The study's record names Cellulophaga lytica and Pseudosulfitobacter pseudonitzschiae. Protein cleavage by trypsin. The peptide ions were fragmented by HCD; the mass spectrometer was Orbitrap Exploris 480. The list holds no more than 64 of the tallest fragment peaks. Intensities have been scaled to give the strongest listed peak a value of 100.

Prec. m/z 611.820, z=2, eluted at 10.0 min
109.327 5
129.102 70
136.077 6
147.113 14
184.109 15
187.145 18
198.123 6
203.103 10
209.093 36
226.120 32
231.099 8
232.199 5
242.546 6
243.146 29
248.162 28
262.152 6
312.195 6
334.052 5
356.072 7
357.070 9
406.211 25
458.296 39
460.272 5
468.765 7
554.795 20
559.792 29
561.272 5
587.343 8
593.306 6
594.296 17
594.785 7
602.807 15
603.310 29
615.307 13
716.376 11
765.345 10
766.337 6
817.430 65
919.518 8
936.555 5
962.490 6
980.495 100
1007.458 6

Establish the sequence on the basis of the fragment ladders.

Precursor (2+) at m/z 611.820: neutral mass 1221.625 Da.

y series, reading in from the C-terminus, initial value water plus a proton (19.018):
y1 147.113: +128.095 = K
y2 248.162: +101.049 = T
y4 458.296: +210.134 = a gap that may be L/I + P (this step gives no order)
y5 587.343: +129.047 = E
y6 716.376: +129.033 = E
y7 817.430: +101.054 = T
y8 980.495: +163.065 = Y
How far from the last y ion to MH+? 242.14 = a gap that may be E + L/I, or K + N (this step gives no order)

b series, N-terminal end first, starting from the mass of a proton (1.007):
b2 243.146: +242.139 = a gap that may be E + L/I, or K + N (this step gives no order)
b3 406.211: +163.065 = Y
b? 765.345: +359.134 = a gap of unknown composition

Sequence with mass gaps: <gap 242.139>YTEE<gap 210.134>TK.

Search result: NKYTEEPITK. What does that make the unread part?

The gap of 242.139 is NK, calculated 242.138.
The gap of 210.134 is PI, calculated 210.137.
Its calculated mass is 1221.624 Da, and the precursor gives 1221.625.

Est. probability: 99%
Annotation:
- 147.113: y1
- 248.162: y2
- 458.296: y4
- 587.343: y5
- 716.376: y6
- 817.430: y7
- 980.495: y8
- 554.795: y9²⁺
- 243.146: b2
- 406.211: b3
- 765.345: b6
- 129.102: y1-H2O
- 962.490: y8-H2O
- 226.120: b2-NH3
- 602.807: prec-H2O²⁺
- 603.310: prec-NH3²⁺
- 203.103: internal TE-CO
- 231.099: internal TE
- 312.195: internal PIT
- 136.077: immonium Y